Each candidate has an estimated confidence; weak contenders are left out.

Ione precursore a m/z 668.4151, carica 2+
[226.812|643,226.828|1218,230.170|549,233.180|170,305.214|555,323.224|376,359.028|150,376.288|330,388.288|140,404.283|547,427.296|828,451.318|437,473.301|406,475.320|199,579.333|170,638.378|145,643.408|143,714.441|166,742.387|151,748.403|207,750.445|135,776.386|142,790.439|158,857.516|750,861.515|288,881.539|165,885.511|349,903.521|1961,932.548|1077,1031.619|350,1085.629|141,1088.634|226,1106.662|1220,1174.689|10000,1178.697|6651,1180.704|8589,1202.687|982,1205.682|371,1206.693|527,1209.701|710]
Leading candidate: unidentified
Measured neutral mass: 1334.816 Da

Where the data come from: The protease used was trypsin. The instrument used was Orbitrap Fusion Lumos.